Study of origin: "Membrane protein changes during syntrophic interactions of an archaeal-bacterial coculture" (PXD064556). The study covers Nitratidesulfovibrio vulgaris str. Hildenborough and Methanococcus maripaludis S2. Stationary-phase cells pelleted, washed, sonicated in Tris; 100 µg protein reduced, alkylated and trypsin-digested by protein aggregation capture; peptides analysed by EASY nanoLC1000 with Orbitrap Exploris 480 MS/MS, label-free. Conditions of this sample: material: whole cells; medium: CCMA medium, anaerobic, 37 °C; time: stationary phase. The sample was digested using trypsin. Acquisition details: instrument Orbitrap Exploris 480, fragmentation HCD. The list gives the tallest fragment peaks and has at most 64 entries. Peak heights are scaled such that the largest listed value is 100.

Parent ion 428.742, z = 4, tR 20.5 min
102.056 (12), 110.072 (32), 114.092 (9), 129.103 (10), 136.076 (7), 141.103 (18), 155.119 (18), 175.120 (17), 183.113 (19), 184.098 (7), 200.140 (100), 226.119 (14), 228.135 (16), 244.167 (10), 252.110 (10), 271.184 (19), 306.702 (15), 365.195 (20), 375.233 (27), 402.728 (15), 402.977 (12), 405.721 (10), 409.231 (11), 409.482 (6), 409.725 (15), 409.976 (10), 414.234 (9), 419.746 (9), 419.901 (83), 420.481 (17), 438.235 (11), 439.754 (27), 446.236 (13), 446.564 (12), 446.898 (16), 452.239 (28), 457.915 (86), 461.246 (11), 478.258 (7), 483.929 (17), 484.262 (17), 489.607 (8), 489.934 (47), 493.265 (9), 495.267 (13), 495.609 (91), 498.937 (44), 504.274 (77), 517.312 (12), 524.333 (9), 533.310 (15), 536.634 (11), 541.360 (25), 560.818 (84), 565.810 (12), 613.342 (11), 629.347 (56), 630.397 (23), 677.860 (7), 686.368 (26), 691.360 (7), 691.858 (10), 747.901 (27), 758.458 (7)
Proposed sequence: NILNHIEEHAPLRR
Confidence: 99%
Molecular formula: C74H122N26O21 | Monoisotopic mass: 1710.9278 Da | Share of listed intensity explained: 61% | Protein match: Enoyl-[acyl-carrier-protein] reductase [NADH] (fabI, Q72DY5) | Residues: 203-216 | Organism: Nitratidesulfovibrio vulgaris
Fragment assignments: a(2) at 200.140 | y(12)^3 at 495.609 | y(11)^3 at 457.915 | y(9)^2 at 560.818 | y(10)^3 at 419.901 | y(8)^2 at 504.274 | y(10)^2 at 629.347 | Imm-H at 110.072 | y(6)^2 at 375.233 | y(7)^2 at 439.754 | y(11)^2 at 686.368 | y(4) at 541.360 | int(LNH) at 365.195 | y(4)^2 at 271.184 | y(1) at 175.120 | b(2) at 228.135 | y(5)^2 at 306.702 | y(13)^3 at 533.310 | y(8)-H2O^2 at 495.267 | Imm-E at 102.056 | b(4)-NH3 at 438.235 | b(12)^3 at 461.246 | int(NH) at 252.110 | y(4)-NH3 at 524.333 | y(11)-NH3^2 at 677.860